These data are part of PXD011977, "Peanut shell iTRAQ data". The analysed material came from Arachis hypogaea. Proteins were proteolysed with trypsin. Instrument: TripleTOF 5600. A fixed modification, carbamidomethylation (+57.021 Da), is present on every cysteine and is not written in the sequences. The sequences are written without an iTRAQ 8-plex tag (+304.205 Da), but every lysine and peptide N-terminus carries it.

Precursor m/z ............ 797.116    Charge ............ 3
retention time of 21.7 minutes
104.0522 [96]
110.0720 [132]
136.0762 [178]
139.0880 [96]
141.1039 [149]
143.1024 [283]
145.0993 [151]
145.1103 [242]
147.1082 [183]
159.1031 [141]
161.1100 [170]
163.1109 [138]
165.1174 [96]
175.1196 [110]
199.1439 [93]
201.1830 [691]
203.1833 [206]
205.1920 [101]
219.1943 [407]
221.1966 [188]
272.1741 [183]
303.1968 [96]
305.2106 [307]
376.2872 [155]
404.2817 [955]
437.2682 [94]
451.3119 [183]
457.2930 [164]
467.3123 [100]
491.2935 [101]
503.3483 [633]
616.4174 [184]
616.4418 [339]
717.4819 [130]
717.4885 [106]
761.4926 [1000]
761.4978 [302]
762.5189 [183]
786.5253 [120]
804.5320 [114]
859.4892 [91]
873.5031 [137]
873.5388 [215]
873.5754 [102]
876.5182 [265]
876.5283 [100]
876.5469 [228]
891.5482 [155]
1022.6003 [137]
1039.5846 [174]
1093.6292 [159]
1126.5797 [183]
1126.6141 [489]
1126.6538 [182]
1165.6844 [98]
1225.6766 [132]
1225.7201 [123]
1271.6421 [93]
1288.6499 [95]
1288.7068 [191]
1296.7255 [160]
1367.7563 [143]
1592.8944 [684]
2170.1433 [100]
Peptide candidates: {"VVLTSSMAAVSYN[Deamidated]GKPR": "almost certain, 99%"}
Modifications: deamidation on N13
Backbone bonds with an ion: 14 of 16
From protein: NAD-dependent epimerase/dehydratase domain-containing protein (Ahy_B03g065406, A0A445A1J4)
Protein positions: 124-140
Neutral mass: 2388.326 Da
Labelled peaks:
104.0522 [96] "imm(M)"
110.0720 [132] "none"
136.0762 [178] "imm(Y)"
139.0880 [96] "none"
141.1039 [149] "none"
143.1024 [283] "none"
145.0993 [151] "none"
145.1103 [242] "none"
147.1082 [183] "none"
159.1031 [141] "none"
161.1100 [170] "none"
163.1109 [138] "none"
165.1174 [96] "none"
175.1196 [110] "y(1)"
199.1439 [93] "none"
201.1830 [691] "none"
203.1833 [206] "none"
205.1920 [101] "none"
219.1943 [407] "none"
221.1966 [188] "none"
272.1741 [183] "y(2)"
303.1968 [96] "none"
305.2106 [307] "whole tag"
376.2872 [155] "a(1)"
404.2817 [955] "b(1)"
437.2682 [94] "none"
451.3119 [183] "none"
457.2930 [164] "none"
467.3123 [100] "none"
491.2935 [101] "none"
503.3483 [633] "b(2)"
616.4174 [184] "none"
616.4418 [339] "b(3)"
717.4819 [130] "b(4)"
717.4885 [106] "none"
761.4926 [1000] "y(4)"
761.4978 [302] "none"
762.5189 [183] "none"
786.5253 [120] "none"
804.5320 [114] "none"
859.4892 [91] "y(5)-NH3"
873.5031 [137] "none"
873.5388 [215] "b(6)-H2O"
873.5754 [102] "none"
876.5182 [265] "y(5)"
876.5283 [100] "none"
876.5469 [228] "none"
891.5482 [155] "b(6)"
1022.6003 [137] "b(7)"
1039.5846 [174] "y(6)"
1093.6292 [159] "b(8)"
1126.5797 [183] "none"
1126.6141 [489] "y(7)"
1126.6538 [182] "none"
1165.6844 [98] "none"
1225.6766 [132] "y(8)"
1225.7201 [123] "none"
1271.6421 [93] "none"
1288.6499 [95] "none"
1288.7068 [191] "none"
1296.7255 [160] "y(9)"
1367.7563 [143] "y(10)"
1592.8944 [684] "none"
2170.1433 [100] "none"